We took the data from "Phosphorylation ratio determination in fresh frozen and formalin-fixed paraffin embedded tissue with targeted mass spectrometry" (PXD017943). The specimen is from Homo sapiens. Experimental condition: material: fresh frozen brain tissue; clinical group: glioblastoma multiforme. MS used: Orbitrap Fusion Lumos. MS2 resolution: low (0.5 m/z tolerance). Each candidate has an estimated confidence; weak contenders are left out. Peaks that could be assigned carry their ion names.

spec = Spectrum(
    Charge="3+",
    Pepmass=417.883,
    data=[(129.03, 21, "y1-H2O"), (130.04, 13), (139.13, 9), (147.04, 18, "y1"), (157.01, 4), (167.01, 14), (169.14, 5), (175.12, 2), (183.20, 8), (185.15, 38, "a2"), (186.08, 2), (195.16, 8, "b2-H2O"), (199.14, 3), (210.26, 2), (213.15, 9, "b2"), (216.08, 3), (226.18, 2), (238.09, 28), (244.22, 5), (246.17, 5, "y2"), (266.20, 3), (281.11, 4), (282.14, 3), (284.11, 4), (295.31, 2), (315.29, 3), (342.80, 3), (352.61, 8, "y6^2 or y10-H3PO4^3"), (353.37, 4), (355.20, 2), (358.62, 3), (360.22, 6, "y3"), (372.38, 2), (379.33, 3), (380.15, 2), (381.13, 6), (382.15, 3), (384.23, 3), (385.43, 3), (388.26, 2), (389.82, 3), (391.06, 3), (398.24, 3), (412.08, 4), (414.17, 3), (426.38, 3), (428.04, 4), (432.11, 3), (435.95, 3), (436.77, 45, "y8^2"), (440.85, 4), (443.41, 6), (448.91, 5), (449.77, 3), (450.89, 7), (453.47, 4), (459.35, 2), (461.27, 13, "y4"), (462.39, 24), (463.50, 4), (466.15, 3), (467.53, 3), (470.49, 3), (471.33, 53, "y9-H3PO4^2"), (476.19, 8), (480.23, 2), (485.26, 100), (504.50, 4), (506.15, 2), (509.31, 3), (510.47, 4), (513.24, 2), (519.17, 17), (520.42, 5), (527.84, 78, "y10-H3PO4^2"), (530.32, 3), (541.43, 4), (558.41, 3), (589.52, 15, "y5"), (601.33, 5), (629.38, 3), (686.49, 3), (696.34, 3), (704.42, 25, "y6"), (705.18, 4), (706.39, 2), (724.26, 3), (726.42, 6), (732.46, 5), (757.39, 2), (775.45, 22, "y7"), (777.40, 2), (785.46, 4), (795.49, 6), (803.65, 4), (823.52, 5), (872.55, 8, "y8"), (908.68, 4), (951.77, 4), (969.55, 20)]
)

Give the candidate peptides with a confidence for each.
#1 VLS(+79.97)PADKTNVK - 0.99